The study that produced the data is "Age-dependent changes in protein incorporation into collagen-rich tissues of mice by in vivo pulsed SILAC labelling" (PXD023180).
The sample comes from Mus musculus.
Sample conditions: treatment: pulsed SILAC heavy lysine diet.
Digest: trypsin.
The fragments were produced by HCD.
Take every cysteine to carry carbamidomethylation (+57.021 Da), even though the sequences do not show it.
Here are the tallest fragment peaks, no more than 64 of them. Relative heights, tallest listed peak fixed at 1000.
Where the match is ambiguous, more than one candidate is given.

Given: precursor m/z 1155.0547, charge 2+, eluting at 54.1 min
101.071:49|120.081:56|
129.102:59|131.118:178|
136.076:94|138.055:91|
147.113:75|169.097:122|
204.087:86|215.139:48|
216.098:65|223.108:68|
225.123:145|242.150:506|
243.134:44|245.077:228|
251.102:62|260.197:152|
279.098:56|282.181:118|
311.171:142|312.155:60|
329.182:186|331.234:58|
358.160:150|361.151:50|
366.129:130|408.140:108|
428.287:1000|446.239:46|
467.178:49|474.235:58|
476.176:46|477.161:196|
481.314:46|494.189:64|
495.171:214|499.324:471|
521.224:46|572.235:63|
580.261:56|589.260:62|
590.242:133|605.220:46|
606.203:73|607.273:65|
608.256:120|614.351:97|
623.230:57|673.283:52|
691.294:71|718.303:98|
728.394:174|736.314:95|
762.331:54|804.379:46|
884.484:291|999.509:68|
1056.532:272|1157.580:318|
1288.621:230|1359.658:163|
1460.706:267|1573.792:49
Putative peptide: LQSYDEITAMTGDGVNDAPALK
Confidence: very strong
Formula: C98H157N25O37S; Bond coverage: 18 of 21; Termini: one end was not made by the enzyme; Order not shown by the fragments: L1-Q2, Y4-D5, G14-V15
Assignments:
y1+ 147.113
y2+ 260.197
y3+ 331.234
y4+ 428.287
y5+ 499.324
y6+ 614.351
y7+ 728.394
y9+ 884.484
y10+ 999.509
y11+ 1056.532
y12+ 1157.580
y13+ 1288.621
y14+ 1359.658
y15+ 1460.706
y16+ 1573.792
b2+ 242.150
b3+ 329.182
b5+ 607.273
b6+ 736.314
y1-H2O+ 129.102
b2-NH3+ 225.123
b3-H2O+ 311.171
b3-NH3+ 312.155
b4-H2O+ 474.235
b5-H2O+ 589.260
b5-NH3+ 590.242
b6-H2O+ 718.303
int(AP) 169.097
int(IT) 215.139
int(QS) 216.098
int(SY-CO) 223.108
int(EI) 243.134
int(DE) 245.077
int(SY) 251.102
int(YD) 279.098
int(PAL) 282.181
int(DEI) 358.160
int(SYD) 366.129
int(YDE) 408.140
int(QSYD) 494.189
int(SYDE) 495.171
int(YDEI) 521.224
imm Q 101.071
imm Y 136.076